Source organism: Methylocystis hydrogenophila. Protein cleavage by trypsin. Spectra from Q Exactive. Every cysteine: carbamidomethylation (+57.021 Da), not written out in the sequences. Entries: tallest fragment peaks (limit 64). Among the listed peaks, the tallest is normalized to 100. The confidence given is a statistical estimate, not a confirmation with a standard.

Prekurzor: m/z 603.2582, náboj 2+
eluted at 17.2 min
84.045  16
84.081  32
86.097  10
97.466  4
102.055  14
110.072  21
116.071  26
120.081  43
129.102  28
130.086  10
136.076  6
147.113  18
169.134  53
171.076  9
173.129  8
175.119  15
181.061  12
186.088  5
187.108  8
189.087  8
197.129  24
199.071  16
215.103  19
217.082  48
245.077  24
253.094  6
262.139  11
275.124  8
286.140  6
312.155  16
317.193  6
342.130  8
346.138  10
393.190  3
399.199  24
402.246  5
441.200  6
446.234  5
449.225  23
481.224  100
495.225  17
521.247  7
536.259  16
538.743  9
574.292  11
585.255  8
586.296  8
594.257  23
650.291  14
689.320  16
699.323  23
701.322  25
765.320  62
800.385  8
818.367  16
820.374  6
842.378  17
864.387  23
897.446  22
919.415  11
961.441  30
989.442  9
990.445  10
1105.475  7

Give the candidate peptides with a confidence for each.
DEPVDEQAM(ox)R
Match confidence: 0.99

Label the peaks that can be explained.
175.119 y1
393.190 y3
521.247 y4
650.291 y5
765.320 y6
864.387 y7
961.441 y8
481.224 y8(2+)
245.077 b2
342.130 b3
441.200 b4
586.296 y5-CH4SO
701.322 y6-CH4SO
800.385 y7-CH4SO
897.446 y8-CH4SO
449.225 y8-CH4SO(2+)
217.082 a2
594.257 p-H2O(2+)
312.155 internal PVD
84.045 immonium E-H2O
102.055 immonium E

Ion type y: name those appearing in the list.
y1, y3, y4, y5, y6, y7 and y8.

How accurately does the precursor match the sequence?
Theory gives m/z 603.2588; the error is then -1.0 ppm.

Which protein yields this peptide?
Endonuclease/exonuclease/phosphatase family protein (F7D13_15760, A0ABX6ELT9, Methylocystis rosea), residues 107 to 116 (shared; other genes: 1).